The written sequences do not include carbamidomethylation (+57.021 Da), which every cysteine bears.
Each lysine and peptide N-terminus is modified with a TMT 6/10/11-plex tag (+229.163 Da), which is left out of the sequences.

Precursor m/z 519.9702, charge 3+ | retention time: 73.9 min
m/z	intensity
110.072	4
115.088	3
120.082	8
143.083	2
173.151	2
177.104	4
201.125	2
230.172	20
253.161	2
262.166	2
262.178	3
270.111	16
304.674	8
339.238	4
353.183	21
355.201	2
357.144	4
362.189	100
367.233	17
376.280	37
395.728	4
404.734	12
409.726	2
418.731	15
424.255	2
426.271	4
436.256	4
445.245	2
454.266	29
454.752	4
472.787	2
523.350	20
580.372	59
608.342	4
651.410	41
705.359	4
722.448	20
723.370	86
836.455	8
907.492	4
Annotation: 376.28 = y1 | 523.35 = y2 | 262.18 = y2 2+ | 580.37 = y3 | 651.41 = y4 | 722.45 = y5 | 367.23 = b1 | 454.27 = b2 | 608.34 = b4 | 304.67 = b4 2+ | 723.37 = b5 | 362.19 = b5 2+ | 836.46 = b6 | 418.73 = b6 2+ | 907.49 = b7 | 436.26 = b2-H2O | 705.36 = b5-H2O | 353.18 = b5-H2O 2+ | 409.73 = b6-H2O 2+ | 445.25 = b7-H2O 2+ | 339.24 = a1 | 426.27 = a2 | 115.09 = int(AA-CO) | 143.08 = int(AA) | 270.11 = int(PGD) | 357.14 = int(SPGD) | 110.07 = imm(H) | 120.08 = imm(F) | 230.17 = cleaved tag
Interpretation: HSPGDIAAGFK (0.99)
Mods: only the fixed ones
Calculated mass: 1556.8717 Da
Mass error: +11.0 ppm
Matched intensity: 93%
Source protein: Stage 0 sporulation protein A homolog (Dhaf_1567, B8FP92)
Residues: 772-782
Taxon: Desulfitobacterium hafniense
Observed mass: 1556.889 Da
Order taken from the database: P3-G4

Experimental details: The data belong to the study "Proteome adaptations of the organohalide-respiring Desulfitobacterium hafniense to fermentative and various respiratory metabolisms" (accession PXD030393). This one is from Desulfitobacterium hafniense DCB-2. Experimental condition: strain: DCB-2; material: cells; extract: OFF-Gel peptide fraction; fraction: 09. Proteolysis was carried out with trypsin. Fragmentation by HCD; spectra measured on Orbitrap Fusion Lumos.